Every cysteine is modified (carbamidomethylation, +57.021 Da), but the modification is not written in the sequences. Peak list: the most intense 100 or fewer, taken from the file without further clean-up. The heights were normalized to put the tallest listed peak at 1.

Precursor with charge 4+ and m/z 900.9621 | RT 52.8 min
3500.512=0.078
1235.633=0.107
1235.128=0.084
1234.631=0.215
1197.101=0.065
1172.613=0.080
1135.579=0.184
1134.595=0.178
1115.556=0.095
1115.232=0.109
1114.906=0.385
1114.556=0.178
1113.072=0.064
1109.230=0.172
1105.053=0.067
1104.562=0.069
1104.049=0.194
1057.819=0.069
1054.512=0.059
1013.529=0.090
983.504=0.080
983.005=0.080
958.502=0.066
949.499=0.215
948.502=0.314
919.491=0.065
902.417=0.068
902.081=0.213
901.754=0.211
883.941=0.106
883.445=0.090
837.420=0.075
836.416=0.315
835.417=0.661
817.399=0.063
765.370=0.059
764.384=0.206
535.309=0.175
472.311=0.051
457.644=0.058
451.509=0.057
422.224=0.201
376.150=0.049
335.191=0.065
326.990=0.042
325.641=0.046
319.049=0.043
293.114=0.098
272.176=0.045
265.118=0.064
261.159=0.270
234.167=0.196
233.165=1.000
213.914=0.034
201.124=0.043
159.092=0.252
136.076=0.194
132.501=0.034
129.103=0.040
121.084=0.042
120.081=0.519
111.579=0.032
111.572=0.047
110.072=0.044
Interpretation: FIYESDVLWKHRSNIHVVNEWIANDISSTK - 90%
Modified residues: none
Chemical formula: C164H246N44O48
Bonds covered: 9 of 29
From protein: Nicotinamide/nicotinic acid mononucleotide adenylyltransferase 1 (NMNAT1, Q9HAN9)
Location: 196-225
Observed mass: 3599.819 Da
Residues the ladder does not order: F1-I2, Y3-H16, V17-E20, N24-D25, S28-K30
Interpreted peaks: immonium H 110.07; immonium F 120.08; immonium F 13C 121.08; y1-H2O 129.10; immonium Y 136.08; y3-H2O++ 159.09; internal-IS 201.12; a2 233.17; a2 13C 234.17; b2 261.16; internal-YE-CO 265.12; internal-YE 293.11; y3 335.19; y4 422.22; y5 535.31; y7 764.38; y8-H2O 817.40; y8 835.42; y8 13C 836.42; y8 13C2 837.42; y9 948.50; y9 13C 949.50; b16++ 1013.53; y10 1134.60

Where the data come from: Organism(s): Homo sapiens. Cleavage enzyme: trypsin. Fragmented by HCD.